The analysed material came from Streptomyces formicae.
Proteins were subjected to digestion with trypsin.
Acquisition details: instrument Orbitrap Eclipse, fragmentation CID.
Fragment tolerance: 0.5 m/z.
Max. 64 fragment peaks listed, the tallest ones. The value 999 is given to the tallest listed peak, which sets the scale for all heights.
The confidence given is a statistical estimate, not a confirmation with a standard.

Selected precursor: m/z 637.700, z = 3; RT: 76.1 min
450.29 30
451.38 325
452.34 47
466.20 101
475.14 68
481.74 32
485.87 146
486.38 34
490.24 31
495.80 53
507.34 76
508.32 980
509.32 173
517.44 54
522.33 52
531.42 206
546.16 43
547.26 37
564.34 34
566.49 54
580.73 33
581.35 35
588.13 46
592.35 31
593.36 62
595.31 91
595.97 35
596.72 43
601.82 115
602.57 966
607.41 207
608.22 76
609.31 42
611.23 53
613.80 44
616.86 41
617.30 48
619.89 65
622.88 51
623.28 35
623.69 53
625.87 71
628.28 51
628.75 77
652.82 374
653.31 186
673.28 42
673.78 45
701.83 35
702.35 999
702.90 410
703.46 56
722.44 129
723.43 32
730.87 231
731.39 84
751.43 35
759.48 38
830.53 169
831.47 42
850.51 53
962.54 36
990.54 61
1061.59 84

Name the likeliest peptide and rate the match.
[TMTpro]-VIELAC[Carbamidomethyl]AQDVGK[TMTpro]
Certainty: 0.99

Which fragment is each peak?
{"451.38": "y1", "508.32": "y2", "607.41": "y3", "722.44": "y4", "850.51": "y5", "517.44": "b2", "759.48": "b4", "830.53": "b5", "990.54": "b6", "1061.59": "b7", "531.42": "b7^2", "595.31": "b8^2", "652.82": "b9^2", "702.35": "b10^2", "730.87": "b11^2", "452.34": "y1 M+1", "509.32": "y2 M+1", "608.22": "y3 M+1", "723.43": "y4 M+1", "831.47": "b5 M+1"}

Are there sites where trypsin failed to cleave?
No, none.

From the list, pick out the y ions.
y1, y2, y3, y4 and y5.

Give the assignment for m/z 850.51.
m/z 850.51 is y5: the last 5 residues (QDVGK), charge 1+.

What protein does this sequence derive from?
Molybdopterin-dependent oxidoreductase (J4032_11405, A0ABY3WHK7), residues 679 to 690 (other genes whose proteins hold it: 1).